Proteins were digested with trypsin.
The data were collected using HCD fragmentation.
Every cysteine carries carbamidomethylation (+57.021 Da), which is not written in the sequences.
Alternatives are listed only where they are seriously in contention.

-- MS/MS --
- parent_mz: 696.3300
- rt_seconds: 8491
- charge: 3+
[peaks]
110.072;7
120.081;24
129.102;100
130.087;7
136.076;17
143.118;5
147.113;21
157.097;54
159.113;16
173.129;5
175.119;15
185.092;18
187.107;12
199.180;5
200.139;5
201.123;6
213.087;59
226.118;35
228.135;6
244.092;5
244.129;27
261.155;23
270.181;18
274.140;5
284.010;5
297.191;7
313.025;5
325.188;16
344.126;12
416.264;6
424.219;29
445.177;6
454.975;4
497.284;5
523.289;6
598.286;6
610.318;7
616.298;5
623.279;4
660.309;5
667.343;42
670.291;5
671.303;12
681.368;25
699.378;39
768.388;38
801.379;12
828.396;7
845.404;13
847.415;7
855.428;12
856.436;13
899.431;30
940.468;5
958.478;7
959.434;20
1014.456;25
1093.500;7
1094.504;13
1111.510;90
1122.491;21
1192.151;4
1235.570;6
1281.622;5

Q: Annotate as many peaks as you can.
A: 147.113 -> y1 +K, 261.155 -> y2 +N, 424.219 -> y3 +Y, 523.289 -> y4 +V, 610.318 -> y5 +S, 667.343 -> y6 +G, 768.388 -> y7 +T, 899.431 -> y8 +M, 1014.456 -> y9 +D, 1111.510 -> y10 +P, 1281.622 -> y12 +GL, 157.097 -> b2 +GV, 244.129 -> b3 +S, 130.087 -> y1-17, 1093.500 -> y10-18, 226.118 -> b3-18, 325.188 -> b4-18, 845.404 -> b10-18, 958.478 -> b11-18, 129.102 -> a2, 159.113 -> internal-VS-28, 185.092 -> internal-PD-28, 187.107 -> internal-VS, 213.087 -> internal-PD, 274.140 -> internal-SVS, 344.126 -> internal-PDM, 445.177 -> internal-PDMT, 136.076 -> imm Y

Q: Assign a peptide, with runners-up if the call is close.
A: GVSVSSSTTGLPDMTGSVYNK - 90%